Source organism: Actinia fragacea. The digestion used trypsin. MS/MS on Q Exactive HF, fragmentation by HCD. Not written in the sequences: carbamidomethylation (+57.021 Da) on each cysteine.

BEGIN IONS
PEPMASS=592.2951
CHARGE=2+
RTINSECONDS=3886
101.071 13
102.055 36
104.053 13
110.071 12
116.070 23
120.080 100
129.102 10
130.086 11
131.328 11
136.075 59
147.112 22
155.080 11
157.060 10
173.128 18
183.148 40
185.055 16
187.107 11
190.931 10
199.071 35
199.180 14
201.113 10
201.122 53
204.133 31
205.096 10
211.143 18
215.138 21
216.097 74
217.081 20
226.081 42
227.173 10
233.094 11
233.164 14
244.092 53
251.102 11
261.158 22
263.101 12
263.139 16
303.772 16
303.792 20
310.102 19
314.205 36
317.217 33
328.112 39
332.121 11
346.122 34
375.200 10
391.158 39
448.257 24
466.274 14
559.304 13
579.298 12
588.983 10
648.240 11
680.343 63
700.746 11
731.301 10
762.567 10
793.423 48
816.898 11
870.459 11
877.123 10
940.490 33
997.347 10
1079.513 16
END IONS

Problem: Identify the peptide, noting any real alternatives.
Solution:
1) NEFLTMMLGK - 99%

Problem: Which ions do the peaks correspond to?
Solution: immonium F (120.08), a2 (216.10), y6 (680.34), b2 (244.09), y7 (793.42), b2-H2O (226.08), b3 (391.16), immonium E (102.06), y3 (317.22), y8 (940.49), y2 (204.13), y4 (448.26), internal-FL (261.16), y1 (147.11), internal-LT (215.14), internal-FL-CO (233.16), immonium M (104.05), y5 (579.30), internal-TM (233.09), y2-NH3 (187.11), y1-NH3 (130.09), y1-H2O (129.10)

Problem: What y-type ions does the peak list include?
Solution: y1, y2, y3, y4, y5, y6, y7 and y8.